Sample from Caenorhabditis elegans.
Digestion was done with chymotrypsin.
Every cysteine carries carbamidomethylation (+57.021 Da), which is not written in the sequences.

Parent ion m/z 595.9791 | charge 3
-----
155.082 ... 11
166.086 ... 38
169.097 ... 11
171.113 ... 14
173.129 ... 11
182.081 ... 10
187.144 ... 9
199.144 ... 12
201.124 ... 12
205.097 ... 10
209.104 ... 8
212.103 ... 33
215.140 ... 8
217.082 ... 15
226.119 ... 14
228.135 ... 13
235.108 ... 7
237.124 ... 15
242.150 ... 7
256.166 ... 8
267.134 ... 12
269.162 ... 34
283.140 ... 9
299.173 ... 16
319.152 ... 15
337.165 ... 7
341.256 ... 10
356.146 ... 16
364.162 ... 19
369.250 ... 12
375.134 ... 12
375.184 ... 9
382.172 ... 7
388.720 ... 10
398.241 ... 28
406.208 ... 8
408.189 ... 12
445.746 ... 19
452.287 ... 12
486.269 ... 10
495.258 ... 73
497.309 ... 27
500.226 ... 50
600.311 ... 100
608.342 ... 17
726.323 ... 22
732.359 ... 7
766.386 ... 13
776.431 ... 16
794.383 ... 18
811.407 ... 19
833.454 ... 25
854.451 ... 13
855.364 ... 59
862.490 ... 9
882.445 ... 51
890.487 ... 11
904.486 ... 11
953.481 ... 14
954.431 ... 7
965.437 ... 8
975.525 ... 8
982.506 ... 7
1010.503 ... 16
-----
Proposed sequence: RDLTNPNAAGPALPEHL (99%)
Monoisotopic mass: 1784.9169 Da
Precursor mass error: -0.8 ppm
Explained intensity: 43%
Protein match: U1-type domain-containing protein (wbp-4, Q9XUY1)
Measured neutral mass: 1784.915 Da
Order taken from the database: R1-T4, P6-N7, P11-A12, P14-E15, H16-L17
Peak assignments: 269.162 -> y2 +HL, 495.258 -> y4 +PE, 608.342 -> y5 +L, 776.431 -> y7 +PA, 388.720 -> y7²⁺, 833.454 -> y8 +G, 904.486 -> y9 +A, 975.525 -> y10 +A, 486.269 -> b4, 600.311 -> b5 +N, 811.407 -> b7 +PN, 406.208 -> b7²⁺, 882.445 -> b8 +A, 953.481 -> b9 +A, 1010.503 -> b10 +G, 794.383 -> b7-NH3, 854.451 -> a8, 982.506 -> a10, 226.119 -> internal-AGP, 283.140 -> internal-PNA, 364.162 -> internal-PEH